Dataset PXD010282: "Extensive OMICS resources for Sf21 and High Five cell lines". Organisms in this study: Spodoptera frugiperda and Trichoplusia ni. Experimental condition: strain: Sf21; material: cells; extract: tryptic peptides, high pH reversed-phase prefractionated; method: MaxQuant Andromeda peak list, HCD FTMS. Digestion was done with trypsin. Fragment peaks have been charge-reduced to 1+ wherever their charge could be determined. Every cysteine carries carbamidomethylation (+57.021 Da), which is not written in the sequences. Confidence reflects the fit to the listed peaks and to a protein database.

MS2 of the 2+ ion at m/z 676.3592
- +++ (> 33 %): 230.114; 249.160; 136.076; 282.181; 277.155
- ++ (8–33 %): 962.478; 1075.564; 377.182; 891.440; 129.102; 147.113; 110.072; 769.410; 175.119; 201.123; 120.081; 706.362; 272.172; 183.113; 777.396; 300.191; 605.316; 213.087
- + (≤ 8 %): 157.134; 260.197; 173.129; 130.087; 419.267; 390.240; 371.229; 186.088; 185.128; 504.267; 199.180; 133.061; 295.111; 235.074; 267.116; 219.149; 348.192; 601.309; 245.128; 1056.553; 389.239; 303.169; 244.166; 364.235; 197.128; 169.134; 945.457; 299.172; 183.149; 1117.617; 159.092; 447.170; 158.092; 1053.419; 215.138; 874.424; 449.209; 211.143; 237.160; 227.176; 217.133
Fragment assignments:
129.102: y1-18
130.087: y1-17
136.076: imm. Y
147.113: y1
157.134: int IA-28
158.092: int AN-28
185.128: int IA
186.088: int AN
199.180: int II-28
227.176: int II
249.160: a2
260.197: y2
277.155: b2
299.172: int IAN
371.229: y3-18
389.239: y3
390.240: b3
447.170: int TTDE
504.267: y4
605.316: y5
706.362: y6
777.396: y7
874.424: y8-17
891.440: y8
962.478: y9
1075.564: y10
Peptide candidates:
* YIIANATTDELK, 99%
Modified residues: none
Calculated monoisotopic mass: 1350.7031 Da
Mass error: +0.6 ppm
Intensity explained: 53%
Bonds covered: 10 of 11
Precursor neutral mass: 1350.704 Da
Order not shown by the fragments: Y1-I2